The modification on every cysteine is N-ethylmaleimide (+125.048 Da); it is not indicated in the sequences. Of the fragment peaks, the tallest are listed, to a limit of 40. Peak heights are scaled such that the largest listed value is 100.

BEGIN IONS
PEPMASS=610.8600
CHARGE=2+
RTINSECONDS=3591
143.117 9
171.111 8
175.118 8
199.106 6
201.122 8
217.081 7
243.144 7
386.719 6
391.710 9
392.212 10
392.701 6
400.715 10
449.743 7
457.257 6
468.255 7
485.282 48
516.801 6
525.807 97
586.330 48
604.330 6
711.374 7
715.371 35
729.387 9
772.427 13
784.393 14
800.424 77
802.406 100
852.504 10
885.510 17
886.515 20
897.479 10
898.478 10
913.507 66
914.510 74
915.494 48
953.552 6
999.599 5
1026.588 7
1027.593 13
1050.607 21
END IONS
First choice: AVPTWLIHGVK - 0.90
Molecular formula: C59H93N15O13
Explained intensity: 18%
Bond coverage: 3 of 10
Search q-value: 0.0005
Stretches of unproven order: A1-V2, W5-K11
Matched peaks: 143.117 (a2), 171.111 (b2), 516.801 (y9-H2O++), 525.807 (y9++), 852.504 (y7), 953.552 (y8), 1050.607 (y9)
Probable second peptide in the scan: LRDGLSSAILSETPNVR, 3+, precursor 610.00. Ions: 175.118 (y1), 485.282 (y4), 586.330 (y5), 715.371 (y6), 729.387 (b7), 800.424 (b8), 802.406 (y7), 913.507 (b9), 1026.588 (b10)

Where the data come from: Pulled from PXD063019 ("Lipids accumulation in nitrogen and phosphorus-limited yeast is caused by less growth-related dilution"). The study covers Yarrowia lipolytica and Rhodotorula toruloides. The sample: strain: IFO0880; material: cells; method: label-free data-dependent acquisition, Orbitrap Fusion Lumos. Proteins were cut into peptides with trypsin. Ion dissociation was performed by HCD.